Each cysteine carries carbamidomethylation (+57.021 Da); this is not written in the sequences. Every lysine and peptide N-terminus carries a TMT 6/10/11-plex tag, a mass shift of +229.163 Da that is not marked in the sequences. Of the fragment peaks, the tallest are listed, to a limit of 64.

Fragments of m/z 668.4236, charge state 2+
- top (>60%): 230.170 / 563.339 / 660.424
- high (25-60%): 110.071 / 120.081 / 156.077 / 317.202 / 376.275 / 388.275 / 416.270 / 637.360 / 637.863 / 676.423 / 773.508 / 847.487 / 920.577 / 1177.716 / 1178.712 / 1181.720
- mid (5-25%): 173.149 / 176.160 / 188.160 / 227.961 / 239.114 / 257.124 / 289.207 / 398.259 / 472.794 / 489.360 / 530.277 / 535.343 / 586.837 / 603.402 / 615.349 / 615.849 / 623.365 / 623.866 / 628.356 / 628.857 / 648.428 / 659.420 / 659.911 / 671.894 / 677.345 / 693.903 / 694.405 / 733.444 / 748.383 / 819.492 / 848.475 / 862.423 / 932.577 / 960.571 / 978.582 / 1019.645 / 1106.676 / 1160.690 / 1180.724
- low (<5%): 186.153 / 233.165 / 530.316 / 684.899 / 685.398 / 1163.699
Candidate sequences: {"SVFLGNIK": 0.99}
Molecular formula: C57[13C]8H108N12[15N]2O15
Monoisotopic mass: 1334.8328 Da
Precursor error: -0.1 ppm
Share of listed intensity explained: 60%
Cleavages seen: 7 of 7
Assigned peaks:
* 120.081 = immonium F
* 230.170 = tag ion
* 289.207 = a1
* 317.202 = b1
* 376.275 = y1
* 388.275 = a2
* 398.259 = b2-H2O
* 416.270 = b2
* 489.360 = y2
* 535.343 = a3
* 563.339 = b3
* 603.402 = y3
* 648.428 = a4
* 659.420 = parent-H2O^2+
* 659.911 = parent-NH3^2+
* 660.424 = y4
* 676.423 = b4
* 733.444 = b5
* 773.508 = y5
* 819.492 = a6
* 847.487 = b6
* 920.577 = y6
* 932.577 = a7
* 960.571 = b7
* 1019.645 = y7

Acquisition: Origin (species): Drosophila melanogaster. Experimental condition: material: embryos; time: 18-24 h after egg laying; extract: anti-HA immunoprecipitation; mixed conditions: BRWD3-HA IP and Oregon-R control IP, 3 replicates each. Proteins were proteolysed with trypsin. The instrument in this experiment was Orbitrap Fusion; ions were fragmented by HCD.